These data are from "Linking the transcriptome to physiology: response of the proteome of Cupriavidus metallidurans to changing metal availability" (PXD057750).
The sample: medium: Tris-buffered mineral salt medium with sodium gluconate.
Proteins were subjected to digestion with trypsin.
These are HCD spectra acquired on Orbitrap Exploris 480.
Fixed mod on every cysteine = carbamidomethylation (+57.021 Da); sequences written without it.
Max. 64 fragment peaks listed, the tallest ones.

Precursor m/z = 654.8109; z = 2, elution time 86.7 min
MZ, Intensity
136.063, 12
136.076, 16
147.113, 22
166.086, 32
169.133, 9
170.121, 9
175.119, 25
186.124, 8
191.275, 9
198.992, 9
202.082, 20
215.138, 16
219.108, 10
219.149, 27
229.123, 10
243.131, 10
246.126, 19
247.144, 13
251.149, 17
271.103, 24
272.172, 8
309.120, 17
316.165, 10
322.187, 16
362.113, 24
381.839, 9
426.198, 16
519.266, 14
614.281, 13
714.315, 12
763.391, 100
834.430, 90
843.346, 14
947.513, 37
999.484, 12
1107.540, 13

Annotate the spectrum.
175.119	y_1
519.266	y_4
763.391	y_6
834.430	y_7
947.513	y_8
1107.540	y_9
202.082	b_2
362.113	b_3
316.165	int. APF

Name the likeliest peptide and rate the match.
SNCIAPFAWSR
Confidence: almost certain, 99%
Next best: nothing close

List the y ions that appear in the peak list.
y1, y4, y6, y7, y8 and y9.

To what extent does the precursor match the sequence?
The m/z calculates to 654.8113, so the error is -0.6 ppm.